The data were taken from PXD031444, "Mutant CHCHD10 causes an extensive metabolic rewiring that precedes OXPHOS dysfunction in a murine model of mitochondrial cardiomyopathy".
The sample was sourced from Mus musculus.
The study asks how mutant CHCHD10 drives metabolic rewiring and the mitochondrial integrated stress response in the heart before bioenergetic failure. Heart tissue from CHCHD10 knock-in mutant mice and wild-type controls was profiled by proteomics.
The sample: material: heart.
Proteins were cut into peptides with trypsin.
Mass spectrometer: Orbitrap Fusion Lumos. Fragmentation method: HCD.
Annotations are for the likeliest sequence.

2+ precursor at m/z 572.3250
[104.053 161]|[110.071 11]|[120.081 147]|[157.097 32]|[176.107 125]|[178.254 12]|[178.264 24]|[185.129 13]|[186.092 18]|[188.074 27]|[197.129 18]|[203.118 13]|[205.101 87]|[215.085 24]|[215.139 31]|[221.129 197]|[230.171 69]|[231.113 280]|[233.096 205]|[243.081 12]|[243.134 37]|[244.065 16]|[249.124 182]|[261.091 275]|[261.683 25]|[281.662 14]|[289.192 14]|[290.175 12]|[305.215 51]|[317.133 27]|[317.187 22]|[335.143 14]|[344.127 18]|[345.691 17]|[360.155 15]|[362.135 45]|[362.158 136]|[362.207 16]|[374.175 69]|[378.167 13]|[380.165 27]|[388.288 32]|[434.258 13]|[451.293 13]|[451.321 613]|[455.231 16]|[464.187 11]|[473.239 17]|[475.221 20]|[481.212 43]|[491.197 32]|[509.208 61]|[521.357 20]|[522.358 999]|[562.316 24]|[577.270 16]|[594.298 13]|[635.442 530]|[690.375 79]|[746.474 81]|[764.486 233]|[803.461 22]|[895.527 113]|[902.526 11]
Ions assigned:
451.321	y1+
522.358	y2+
635.442	y3+
764.486	y4+
895.527	y5+
249.124	b2+
380.165	b3+
509.208	b4+
746.474	y4-H2O+
231.113	b2-H2O+
362.158	b3-H2O+
491.197	b4-H2O+
221.129	a2+
481.212	a4+
185.129	internal LA
205.101	internal TM-CO
215.085	internal TM-H2O
215.139	internal EL-CO
233.096	internal TM
243.081	internal ME-H2O
243.134	internal EL
261.091	internal ME
374.175	internal MEL
475.221	internal TMEL
104.053	imm M
120.081	imm F
305.215	intact tag
Plausible peptides:
#1 FTMELAK[TMTpro], probability 0.98
Molecular formula: C46[13C]7H87N9[15N]2O14S
Calculated monoisotopic mass: 1142.6330 Da
Precursor error: +2.1 ppm
Intensity explained: 84%
Bond coverage: 5 of 6
Protein match: Glutamate dehydrogenase 1, mitochondrial (Glud1, P26443)
Species: Mus musculus
Neutral mass: 1142.635 Da
Residues the ladder does not order: F1-T2